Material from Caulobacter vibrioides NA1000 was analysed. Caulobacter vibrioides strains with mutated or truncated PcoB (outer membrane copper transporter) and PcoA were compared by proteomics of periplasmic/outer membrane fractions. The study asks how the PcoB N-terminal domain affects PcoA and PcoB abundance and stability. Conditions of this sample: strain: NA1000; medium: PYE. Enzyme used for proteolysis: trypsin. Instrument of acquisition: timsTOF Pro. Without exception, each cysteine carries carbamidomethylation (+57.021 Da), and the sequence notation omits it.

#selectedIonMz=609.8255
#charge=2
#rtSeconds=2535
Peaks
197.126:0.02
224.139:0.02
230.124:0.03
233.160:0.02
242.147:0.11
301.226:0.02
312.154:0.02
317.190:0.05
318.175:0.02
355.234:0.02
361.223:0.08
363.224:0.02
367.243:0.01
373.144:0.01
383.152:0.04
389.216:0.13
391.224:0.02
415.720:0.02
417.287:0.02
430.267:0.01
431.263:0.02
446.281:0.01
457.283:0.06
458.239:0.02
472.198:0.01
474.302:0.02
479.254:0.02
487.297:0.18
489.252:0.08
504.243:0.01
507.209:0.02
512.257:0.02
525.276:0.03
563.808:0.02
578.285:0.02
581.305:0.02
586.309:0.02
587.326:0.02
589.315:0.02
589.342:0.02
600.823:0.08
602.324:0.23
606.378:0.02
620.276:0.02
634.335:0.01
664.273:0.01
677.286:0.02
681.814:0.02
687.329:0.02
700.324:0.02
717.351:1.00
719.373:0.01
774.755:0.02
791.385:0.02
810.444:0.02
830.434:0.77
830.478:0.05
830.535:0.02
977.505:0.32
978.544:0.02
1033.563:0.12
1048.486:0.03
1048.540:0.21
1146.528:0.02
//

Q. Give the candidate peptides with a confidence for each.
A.
1) GLAFIDDGLAAR | high, 99%

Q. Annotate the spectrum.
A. y3 317.190, y5 487.297, y6 602.324, y7 717.351, y8 830.434, y8++ 415.720, y9 977.505, y9++ 489.252, y10 1048.540, b3 242.147, b4 389.216, y7-NH3 700.324, b3-H2O 224.139, a4 361.223, precursor-H2O++ 600.823

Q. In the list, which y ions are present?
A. y3, y5, y6, y7, y8, y9 and y10.

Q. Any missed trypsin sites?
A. No missed cleavages.

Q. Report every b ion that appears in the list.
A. b3 and b4.

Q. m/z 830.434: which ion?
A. The ion at m/z 830.434 is y8, corresponding to the last 8 residues (IDDGLAAR), charge 1+.